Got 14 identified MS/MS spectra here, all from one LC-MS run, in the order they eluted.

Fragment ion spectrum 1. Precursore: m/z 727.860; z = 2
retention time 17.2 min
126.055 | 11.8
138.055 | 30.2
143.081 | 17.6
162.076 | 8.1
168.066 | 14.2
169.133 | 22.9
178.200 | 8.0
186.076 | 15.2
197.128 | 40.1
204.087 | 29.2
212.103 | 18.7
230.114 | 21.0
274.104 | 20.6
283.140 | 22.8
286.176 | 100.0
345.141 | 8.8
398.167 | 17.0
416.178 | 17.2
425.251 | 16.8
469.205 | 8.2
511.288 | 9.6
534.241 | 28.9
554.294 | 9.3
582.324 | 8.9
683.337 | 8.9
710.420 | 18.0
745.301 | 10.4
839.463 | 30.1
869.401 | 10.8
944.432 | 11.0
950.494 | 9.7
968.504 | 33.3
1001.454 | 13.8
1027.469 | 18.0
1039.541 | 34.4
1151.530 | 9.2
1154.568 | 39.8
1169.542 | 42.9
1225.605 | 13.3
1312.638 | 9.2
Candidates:
1) AASADAEEKAGPAPVA	confident, 99%
Modifications: none
Formula: C61H99N17O24
Explained intensity: 75%
Backbone bonds with an ion: 12 of 15
Residues the ladder does not order: P12-A13, P14-V15
Peak identities: [(286.18, "y3"), (511.29, "y6"), (582.32, "y7"), (710.42, "y8"), (839.46, "y9"), (968.50, "y10"), (1039.54, "y11"), (1154.57, "y12"), (1225.61, "y13"), (1312.64, "y14"), (143.08, "b2"), (230.11, "b3"), (416.18, "b5"), (745.30, "b8"), (944.43, "b10"), (1001.45, "b11"), (1169.54, "b13"), (683.34, "b15^2+"), (950.49, "y10-H2O"), (212.10, "b3-H2O"), (283.14, "b4-H2O"), (398.17, "b5-H2O"), (469.21, "b6-H2O"), (1151.53, "b13-H2O"), (169.13, "internal PV-CO"), (197.13, "internal PV"), (274.10, "internal SAD"), (345.14, "internal ASAD")]

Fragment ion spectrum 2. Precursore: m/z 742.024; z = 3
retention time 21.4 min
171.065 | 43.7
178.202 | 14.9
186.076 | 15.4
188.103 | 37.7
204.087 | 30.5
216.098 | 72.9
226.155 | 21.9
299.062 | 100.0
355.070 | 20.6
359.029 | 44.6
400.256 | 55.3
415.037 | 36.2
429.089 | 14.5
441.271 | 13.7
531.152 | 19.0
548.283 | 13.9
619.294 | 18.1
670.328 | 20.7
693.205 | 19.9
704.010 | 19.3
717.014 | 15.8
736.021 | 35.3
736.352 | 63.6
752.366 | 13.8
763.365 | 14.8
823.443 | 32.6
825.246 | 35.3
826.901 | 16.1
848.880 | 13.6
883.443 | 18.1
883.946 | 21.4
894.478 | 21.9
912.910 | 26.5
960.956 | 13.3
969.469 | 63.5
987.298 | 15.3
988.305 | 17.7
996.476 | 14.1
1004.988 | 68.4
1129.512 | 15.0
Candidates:
1) NTAGDIKNEADNSASAHQPKVG	probable, 90%
Modifications: none
Formula: C90H146N30O36
Explained intensity: 57%
Backbone bonds with an ion: 10 of 21
Residues the ladder does not order: G4-D5, K7-D11, N12-S13, S15-H17, P19-G22
Peak identities: [(400.26, "y4"), (823.44, "y8"), (894.48, "y9"), (548.28, "y11^2+"), (826.90, "y16^2+"), (883.44, "y17^2+"), (969.47, "y19^2+"), (1004.99, "y20^2+"), (670.33, "y20^3+"), (704.01, "y21^3+"), (216.10, "b2"), (1129.51, "b11"), (848.88, "b17^2+"), (912.91, "b18^2+"), (960.96, "y19-NH3^2+"), (996.48, "b10-H2O"), (188.10, "a2"), (736.02, "precursor-H2O^3+"), (736.35, "precursor-NH3^3+"), (226.16, "internal PK"), (883.95, "y17^2+ M+1")]

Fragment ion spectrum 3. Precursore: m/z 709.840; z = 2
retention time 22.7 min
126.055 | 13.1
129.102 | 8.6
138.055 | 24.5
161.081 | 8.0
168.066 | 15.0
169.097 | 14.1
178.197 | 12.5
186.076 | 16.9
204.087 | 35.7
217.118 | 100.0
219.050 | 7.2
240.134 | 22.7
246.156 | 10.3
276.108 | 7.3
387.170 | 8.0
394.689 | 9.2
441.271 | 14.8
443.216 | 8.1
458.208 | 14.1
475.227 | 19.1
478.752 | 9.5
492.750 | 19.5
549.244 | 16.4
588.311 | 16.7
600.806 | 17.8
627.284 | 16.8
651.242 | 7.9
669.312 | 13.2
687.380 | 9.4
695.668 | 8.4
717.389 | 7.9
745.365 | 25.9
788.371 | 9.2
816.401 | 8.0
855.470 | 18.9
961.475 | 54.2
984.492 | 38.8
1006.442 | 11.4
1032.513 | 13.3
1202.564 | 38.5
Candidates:
1) MSPAAPEGHQPVPT	probable, 90%
Modifications: none
Formula: C61H95N17O20S
Explained intensity: 41%
Backbone bonds with an ion: 5 of 13
Residues the ladder does not order: M1-S2, P3-A4, P6-Q10, P11-V12, P13-T14
Peak identities: [(217.12, "y2"), (961.48, "y9"), (1032.51, "y10"), (600.81, "y12^2+"), (387.17, "b4"), (458.21, "b5"), (1006.44, "b10"), (1202.56, "b12"), (240.13, "internal PAA"), (549.24, "internal PEGHQ")]

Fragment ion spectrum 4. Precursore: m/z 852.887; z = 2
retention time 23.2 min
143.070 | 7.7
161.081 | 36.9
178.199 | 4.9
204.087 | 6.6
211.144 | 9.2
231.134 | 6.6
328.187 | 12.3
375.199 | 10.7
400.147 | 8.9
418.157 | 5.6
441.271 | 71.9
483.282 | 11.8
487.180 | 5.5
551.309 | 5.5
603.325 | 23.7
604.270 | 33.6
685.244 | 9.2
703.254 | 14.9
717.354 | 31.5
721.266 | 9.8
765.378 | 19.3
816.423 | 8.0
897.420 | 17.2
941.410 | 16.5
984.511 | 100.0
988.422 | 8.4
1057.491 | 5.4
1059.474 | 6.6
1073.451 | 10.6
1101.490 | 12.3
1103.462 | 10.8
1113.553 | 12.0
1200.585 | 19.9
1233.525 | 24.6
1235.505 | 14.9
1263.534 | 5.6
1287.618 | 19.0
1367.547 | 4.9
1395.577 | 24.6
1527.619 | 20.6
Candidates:
1) SGGSESSEPAVIGGDARE	probable, 90%
Modifications: none
Formula: C67H109N21O31
Explained intensity: 42%
Backbone bonds with an ion: 8 of 17
Residues the ladder does not order: S1-E5, P9-A10, G13-D15, A16-E18
Peak identities: [(375.20, "y3"), (604.27, "y6"), (717.35, "y7"), (816.42, "y8"), (984.51, "y10"), (1113.55, "y11"), (1200.59, "y12"), (1287.62, "y13"), (418.16, "b5"), (721.27, "b8"), (988.42, "b11"), (400.15, "b5-H2O"), (487.18, "b6-H2O"), (703.25, "b8-H2O")]

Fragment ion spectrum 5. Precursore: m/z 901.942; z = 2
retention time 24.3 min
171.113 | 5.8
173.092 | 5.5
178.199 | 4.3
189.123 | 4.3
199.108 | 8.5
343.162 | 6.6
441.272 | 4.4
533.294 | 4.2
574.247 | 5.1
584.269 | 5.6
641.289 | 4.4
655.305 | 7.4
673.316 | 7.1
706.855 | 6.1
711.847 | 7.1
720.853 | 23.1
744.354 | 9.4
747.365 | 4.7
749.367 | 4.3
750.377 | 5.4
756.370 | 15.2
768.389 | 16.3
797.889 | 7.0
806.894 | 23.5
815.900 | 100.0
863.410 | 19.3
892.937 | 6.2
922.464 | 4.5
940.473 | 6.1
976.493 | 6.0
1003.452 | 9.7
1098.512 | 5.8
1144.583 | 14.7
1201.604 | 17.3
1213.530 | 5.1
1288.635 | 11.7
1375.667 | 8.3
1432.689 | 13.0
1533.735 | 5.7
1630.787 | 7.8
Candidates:
1) ATPTGSSGPAINTDDKVAT	confident, 99%
Modifications: none
Formula: C74H123N21O31
Explained intensity: 68%
Backbone bonds with an ion: 12 of 18
Residues the ladder does not order: A1-T2, P9-A10, T13-D14, D15-V17, A18-T19
Peak identities: [(533.29, "y5"), (749.37, "y7"), (863.41, "y8"), (976.49, "y9"), (1144.58, "y11"), (1201.60, "y12"), (1288.64, "y13"), (1375.67, "y14"), (1432.69, "y15"), (1533.74, "y16"), (1630.79, "y17"), (815.90, "y17^2+"), (173.09, "b2"), (940.47, "b11"), (806.89, "b17^2+"), (584.27, "b7-H2O"), (641.29, "b8-H2O"), (922.46, "b11-H2O"), (797.89, "b17-H2O^2+"), (892.94, "precursor-H2O^2+"), (171.11, "internal VA"), (199.11, "internal TP"), (343.16, "internal PTGS")]

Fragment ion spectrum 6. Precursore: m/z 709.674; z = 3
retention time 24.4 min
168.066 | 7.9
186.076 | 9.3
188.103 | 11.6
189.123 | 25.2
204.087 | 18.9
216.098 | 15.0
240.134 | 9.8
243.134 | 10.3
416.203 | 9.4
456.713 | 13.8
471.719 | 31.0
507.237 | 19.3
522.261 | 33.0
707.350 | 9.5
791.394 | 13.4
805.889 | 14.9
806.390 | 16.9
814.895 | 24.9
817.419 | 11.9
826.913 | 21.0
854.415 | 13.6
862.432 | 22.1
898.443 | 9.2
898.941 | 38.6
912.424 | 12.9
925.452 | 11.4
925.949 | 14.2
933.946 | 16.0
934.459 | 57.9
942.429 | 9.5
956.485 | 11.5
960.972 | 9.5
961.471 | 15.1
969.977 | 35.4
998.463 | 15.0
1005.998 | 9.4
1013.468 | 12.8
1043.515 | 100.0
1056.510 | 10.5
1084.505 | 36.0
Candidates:
1) ALGRGDDEQAAPESGRNAAEL	probable, 90%
Modifications: none
Formula: C85H139N29O35
Explained intensity: 44%
Backbone bonds with an ion: 7 of 20
Residues the ladder does not order: A1-Q9, P12-E13, S14-R16, N17-A19
Peak identities: [(817.42, "y8"), (1043.52, "y10"), (522.26, "y10^2+"), (942.43, "b9"), (471.72, "b9^2+"), (1013.47, "b10"), (507.24, "b10^2+"), (1084.51, "b11"), (805.89, "b16^2+"), (933.95, "b19^2+"), (998.46, "b20^2+"), (243.13, "y2-H2O"), (1056.51, "a11"), (240.13, "internal AAP"), (806.39, "b16^2+ M+1")]

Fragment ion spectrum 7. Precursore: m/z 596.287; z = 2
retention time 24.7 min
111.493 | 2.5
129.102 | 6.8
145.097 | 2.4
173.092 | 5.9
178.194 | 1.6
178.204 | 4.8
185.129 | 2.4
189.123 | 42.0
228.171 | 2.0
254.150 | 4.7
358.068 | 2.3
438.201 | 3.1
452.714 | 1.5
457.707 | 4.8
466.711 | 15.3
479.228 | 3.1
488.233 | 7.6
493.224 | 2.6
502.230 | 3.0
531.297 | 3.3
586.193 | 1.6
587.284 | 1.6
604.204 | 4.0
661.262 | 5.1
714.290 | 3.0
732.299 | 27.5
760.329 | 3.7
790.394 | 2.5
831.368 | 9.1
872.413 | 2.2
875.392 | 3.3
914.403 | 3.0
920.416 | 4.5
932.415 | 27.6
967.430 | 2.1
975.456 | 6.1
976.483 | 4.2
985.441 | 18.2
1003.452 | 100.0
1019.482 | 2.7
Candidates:
1) ATVKMGGDDGALG	confident, 99%
Modifications: none
Formula: C48H82N14O19S
Explained intensity: 73%
Backbone bonds with an ion: 6 of 12
Residues the ladder does not order: A1-T2, K4-M5, G6-D9, L12-G13
Peak identities: [(189.12, "y2"), (920.42, "y10"), (1019.48, "y11"), (173.09, "b2"), (531.30, "b5"), (875.39, "b9"), (438.20, "b9^2+"), (932.42, "b10"), (466.71, "b10^2+"), (1003.45, "b11"), (502.23, "b11^2+"), (254.15, "b3-H2O"), (914.40, "b10-H2O"), (457.71, "b10-H2O^2+"), (985.44, "b11-H2O"), (493.22, "b11-H2O^2+"), (145.10, "a2"), (975.46, "a11"), (587.28, "precursor-H2O^2+"), (185.13, "internal AL"), (228.17, "internal VK")]

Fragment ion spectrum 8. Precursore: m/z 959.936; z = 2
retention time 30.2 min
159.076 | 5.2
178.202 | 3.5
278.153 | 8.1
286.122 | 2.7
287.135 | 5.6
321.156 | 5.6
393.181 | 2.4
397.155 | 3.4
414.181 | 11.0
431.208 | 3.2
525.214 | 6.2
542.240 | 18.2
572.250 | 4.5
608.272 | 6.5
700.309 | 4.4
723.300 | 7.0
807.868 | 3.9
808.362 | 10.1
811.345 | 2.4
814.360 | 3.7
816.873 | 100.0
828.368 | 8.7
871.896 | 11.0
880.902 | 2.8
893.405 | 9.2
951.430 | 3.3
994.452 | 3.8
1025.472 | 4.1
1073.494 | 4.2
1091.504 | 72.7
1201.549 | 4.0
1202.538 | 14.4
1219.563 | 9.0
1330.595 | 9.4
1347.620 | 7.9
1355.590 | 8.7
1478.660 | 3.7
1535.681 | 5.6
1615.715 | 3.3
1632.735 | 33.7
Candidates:
1) SAQPGMQQPTGLDNTDMK	confident, 99%
Modifications: none
Formula: C77H127N23O30S2
Explained intensity: 91%
Backbone bonds with an ion: 13 of 17
Residues the ladder does not order: S1-A2, G11-L12, N14-T15, M17-K18
Peak identities: [(278.15, "y2"), (393.18, "y3"), (608.27, "y5"), (723.30, "y6"), (893.41, "y8"), (994.45, "y9"), (1091.50, "y10"), (1219.56, "y11"), (1347.62, "y12"), (1478.66, "y13"), (1535.68, "y14"), (1632.74, "y15"), (816.87, "y15^2+"), (880.90, "y16^2+"), (159.08, "b2"), (287.14, "b3"), (572.25, "b6"), (700.31, "b7"), (828.37, "b8"), (1073.49, "y10-H2O"), (1201.55, "y11-H2O"), (1202.54, "y11-NH3"), (1330.60, "y12-NH3"), (1615.72, "y15-NH3"), (807.87, "y15-H2O^2+"), (808.36, "y15-NH3^2+"), (871.90, "y16-H2O^2+"), (811.35, "b8-NH3"), (951.43, "precursor-NH3^2+"), (286.12, "internal PGM"), (414.18, "internal QPGM"), (542.24, "internal PGMQQ")]

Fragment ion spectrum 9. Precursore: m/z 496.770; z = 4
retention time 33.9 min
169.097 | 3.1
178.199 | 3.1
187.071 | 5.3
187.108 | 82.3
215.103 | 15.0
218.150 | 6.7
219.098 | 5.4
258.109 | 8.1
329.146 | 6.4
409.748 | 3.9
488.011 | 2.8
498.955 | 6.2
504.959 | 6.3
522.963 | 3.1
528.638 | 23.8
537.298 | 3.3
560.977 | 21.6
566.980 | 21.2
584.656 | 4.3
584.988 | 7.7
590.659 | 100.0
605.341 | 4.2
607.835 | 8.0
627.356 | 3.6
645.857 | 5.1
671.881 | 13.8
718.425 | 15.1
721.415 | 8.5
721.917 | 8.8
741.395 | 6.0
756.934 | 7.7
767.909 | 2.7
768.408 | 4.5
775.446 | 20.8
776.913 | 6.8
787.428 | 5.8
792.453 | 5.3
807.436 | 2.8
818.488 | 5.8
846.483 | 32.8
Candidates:
1) DVADAAVKNARDNLNKAKA	probable, 90%
Modifications: none
Formula: C82H142N28O29
Explained intensity: 64%
Backbone bonds with an ion: 8 of 18
Residues the ladder does not order: D1-V2, N9-A17, K18-A19
Peak identities: [(218.15, "y2"), (607.84, "y11^2+"), (671.88, "y12^2+"), (721.42, "y13^2+"), (756.93, "y14^2+"), (504.96, "y14^3+"), (792.45, "y15^2+"), (528.64, "y15^3+"), (566.98, "y16^3+"), (590.66, "y17^3+"), (215.10, "b2"), (187.11, "a2"), (187.07, "internal AD"), (258.11, "internal ADA"), (329.15, "internal ADAA"), (721.92, "y13^2+ M+1")]

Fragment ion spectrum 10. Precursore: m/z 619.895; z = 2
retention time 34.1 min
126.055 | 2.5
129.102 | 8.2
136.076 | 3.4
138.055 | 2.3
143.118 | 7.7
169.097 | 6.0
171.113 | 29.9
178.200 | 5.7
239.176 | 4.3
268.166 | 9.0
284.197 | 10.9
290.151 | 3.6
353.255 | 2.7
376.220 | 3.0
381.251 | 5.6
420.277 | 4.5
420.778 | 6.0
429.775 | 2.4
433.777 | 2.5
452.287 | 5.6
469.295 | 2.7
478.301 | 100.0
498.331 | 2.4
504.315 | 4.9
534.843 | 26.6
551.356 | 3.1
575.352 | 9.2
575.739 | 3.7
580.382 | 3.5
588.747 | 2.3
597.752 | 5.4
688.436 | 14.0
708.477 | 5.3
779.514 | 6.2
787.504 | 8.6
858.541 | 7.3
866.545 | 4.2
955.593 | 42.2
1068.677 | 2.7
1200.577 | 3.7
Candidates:
1) AVLPAVIAKKASA	confident, 99%
Modifications: none
Formula: C57H103N15O15
Explained intensity: 80%
Backbone bonds with an ion: 8 of 12
Residues the ladder does not order: A1-V2, K10-A13
Peak identities: [(376.22, "y4"), (504.32, "y5"), (575.35, "y6"), (688.44, "y7"), (787.50, "y8"), (858.54, "y9"), (429.78, "y9^2+"), (955.59, "y10"), (478.30, "y10^2+"), (1068.68, "y11"), (534.84, "y11^2+"), (171.11, "b2"), (284.20, "b3"), (381.25, "b4"), (452.29, "b5"), (551.36, "b6"), (469.30, "y10-H2O^2+"), (143.12, "a2"), (353.26, "a4"), (169.10, "internal PA"), (268.17, "internal PAV"), (580.38, "internal PAVIAK")]

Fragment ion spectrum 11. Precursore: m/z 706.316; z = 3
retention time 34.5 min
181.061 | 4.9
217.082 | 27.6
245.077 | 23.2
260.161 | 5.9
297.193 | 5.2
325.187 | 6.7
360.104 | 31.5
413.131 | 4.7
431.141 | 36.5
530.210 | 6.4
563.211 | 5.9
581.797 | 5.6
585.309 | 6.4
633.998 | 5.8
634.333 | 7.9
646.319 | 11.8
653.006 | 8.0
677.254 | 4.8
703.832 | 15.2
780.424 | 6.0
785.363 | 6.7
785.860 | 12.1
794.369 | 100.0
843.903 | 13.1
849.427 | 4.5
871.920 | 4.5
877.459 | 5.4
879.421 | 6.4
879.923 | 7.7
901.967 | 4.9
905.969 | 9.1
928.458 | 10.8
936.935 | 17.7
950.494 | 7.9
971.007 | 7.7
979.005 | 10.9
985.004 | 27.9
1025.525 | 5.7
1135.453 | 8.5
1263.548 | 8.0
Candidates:
1) DEDAVPAGVKTEDINHEDY	probable, 90%
Modifications: none
Formula: C89H133N23O37
Explained intensity: 64%
Backbone bonds with an ion: 8 of 18
Residues the ladder does not order: D1-E2, P6-V9, T11-I14, H16-Y19
Peak identities: [(563.21, "y4"), (677.25, "y5"), (1135.45, "y9"), (1263.55, "y10"), (794.37, "y14^2+"), (843.90, "y15^2+"), (879.42, "y16^2+"), (936.94, "y17^2+"), (245.08, "b2"), (360.10, "b3"), (431.14, "b4"), (530.21, "b5"), (785.36, "y14-H2O^2+"), (785.86, "y14-NH3^2+"), (413.13, "b4-H2O"), (217.08, "a2"), (325.19, "internal VPAG"), (879.92, "y16^2+ M+1")]

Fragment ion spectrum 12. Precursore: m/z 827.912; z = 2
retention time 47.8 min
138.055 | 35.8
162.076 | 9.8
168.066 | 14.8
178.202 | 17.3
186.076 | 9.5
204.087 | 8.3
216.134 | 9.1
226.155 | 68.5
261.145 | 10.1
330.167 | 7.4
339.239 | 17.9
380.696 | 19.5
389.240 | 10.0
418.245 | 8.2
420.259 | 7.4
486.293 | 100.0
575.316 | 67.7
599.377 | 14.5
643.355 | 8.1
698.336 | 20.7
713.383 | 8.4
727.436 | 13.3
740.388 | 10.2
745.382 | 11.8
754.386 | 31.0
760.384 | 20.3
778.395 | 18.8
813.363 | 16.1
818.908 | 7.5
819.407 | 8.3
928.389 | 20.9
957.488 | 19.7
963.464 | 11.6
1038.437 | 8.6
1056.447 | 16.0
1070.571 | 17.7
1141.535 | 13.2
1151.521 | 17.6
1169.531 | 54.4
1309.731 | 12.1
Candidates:
1) [Gln->pyro-Glu]-QEESKIDDGALPKLE	confident, 99%
Modifications: cyclisation to pyroglutamate on the N-terminus
Formula: C71H115N17O28
Explained intensity: 64%
Backbone bonds with an ion: 10 of 14
Residues the ladder does not order: Q1-E3, S4-K5, G9-A10
Peak identities: [(261.15, "y2"), (389.24, "y3"), (486.29, "y4"), (599.38, "y5"), (727.44, "y7"), (957.49, "y9"), (1070.57, "y10"), (643.36, "y12^2+"), (698.34, "b6"), (813.36, "b7"), (928.39, "b8"), (1056.45, "b10"), (1169.53, "b11"), (754.39, "b14^2+"), (1038.44, "b10-H2O"), (1151.52, "b11-H2O"), (745.38, "b14-H2O^2+"), (1141.54, "a11"), (818.91, "precursor-H2O^2+"), (216.13, "internal SK"), (226.16, "internal PK"), (339.24, "internal LPK"), (819.41, "precursor-H2O^2+ M+1")]

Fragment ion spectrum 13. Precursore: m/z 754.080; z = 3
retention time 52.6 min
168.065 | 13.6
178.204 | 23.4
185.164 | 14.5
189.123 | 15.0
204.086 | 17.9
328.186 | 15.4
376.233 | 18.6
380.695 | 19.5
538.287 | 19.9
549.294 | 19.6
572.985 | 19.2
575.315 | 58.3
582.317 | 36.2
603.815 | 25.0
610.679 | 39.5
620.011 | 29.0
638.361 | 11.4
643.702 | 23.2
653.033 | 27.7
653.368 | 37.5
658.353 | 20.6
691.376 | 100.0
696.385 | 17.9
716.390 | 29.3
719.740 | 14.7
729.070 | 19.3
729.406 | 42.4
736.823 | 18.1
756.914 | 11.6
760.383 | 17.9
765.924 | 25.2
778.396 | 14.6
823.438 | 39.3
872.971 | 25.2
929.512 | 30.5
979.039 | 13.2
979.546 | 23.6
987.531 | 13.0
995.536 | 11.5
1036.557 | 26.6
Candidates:
1) VRSRFSASVESPKVDVIVDLG	probable, 90%
Modifications: none
Formula: C99H166N28O32
Explained intensity: 28%
Backbone bonds with an ion: 8 of 20
Residues the ladder does not order: V1-S11, P12-K13, L20-G21
Peak identities: [(189.12, "y2"), (603.82, "b11^2+"), (716.39, "b13^2+"), (765.92, "b14^2+"), (823.44, "b15^2+"), (872.97, "b16^2+"), (929.51, "b17^2+"), (979.04, "b18^2+"), (1036.56, "b19^2+"), (756.91, "b14-H2O^2+"), (328.19, "internal DVI"), (979.55, "b18^2+ M+1")]

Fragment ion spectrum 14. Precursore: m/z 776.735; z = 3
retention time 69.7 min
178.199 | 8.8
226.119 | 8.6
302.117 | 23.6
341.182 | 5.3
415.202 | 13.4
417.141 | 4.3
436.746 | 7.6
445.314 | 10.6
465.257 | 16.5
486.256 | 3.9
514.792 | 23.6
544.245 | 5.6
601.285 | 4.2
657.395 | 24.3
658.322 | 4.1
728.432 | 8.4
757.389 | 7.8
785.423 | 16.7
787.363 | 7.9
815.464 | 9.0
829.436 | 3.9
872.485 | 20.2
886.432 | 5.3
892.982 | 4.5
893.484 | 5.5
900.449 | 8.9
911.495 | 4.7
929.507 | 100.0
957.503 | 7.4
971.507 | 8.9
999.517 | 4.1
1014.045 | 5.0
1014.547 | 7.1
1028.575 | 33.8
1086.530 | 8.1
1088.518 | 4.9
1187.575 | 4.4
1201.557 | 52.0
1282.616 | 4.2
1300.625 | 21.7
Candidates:
1) [Acetyl]-AGMLEKLWDDVVGGSAPDKGLK	confident, 99%
Modifications: acetylation on the N-terminus
Formula: C103H166N26O33S
Explained intensity: 87%
Backbone bonds with an ion: 14 of 21
Residues the ladder does not order: A1-M3, K6-L7, P17-D18, K19-K22
Peak identities: [(445.31, "y4"), (657.40, "y6"), (728.43, "y7"), (815.46, "y8"), (872.49, "y9"), (436.75, "y9^2+"), (929.51, "y10"), (465.26, "y10^2+"), (1028.58, "y11"), (514.79, "y11^2+"), (892.98, "y17^2+"), (957.50, "y18^2+"), (1014.05, "y19^2+"), (302.12, "b3"), (415.20, "b4"), (544.25, "b5"), (785.42, "b7"), (971.51, "b8"), (486.26, "b8^2+"), (1086.53, "b9"), (1201.56, "b10"), (601.29, "b10^2+"), (1300.63, "b11"), (911.50, "y10-H2O"), (1282.62, "b11-H2O"), (341.18, "internal PDK"), (417.14, "internal WDD"), (893.48, "y17^2+ M+1"), (1014.55, "y19^2+ M+1")]

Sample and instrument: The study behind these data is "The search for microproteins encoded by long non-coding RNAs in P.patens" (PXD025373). The sample originates from Physcomitrium patens. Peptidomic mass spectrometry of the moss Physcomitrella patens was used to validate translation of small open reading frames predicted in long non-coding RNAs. Recorded for this sample: material: gametophore; extract: endogenous peptides. The experiment did not involve protease digestion of the sample. Run on Q Exactive HF, fragmented with HCD.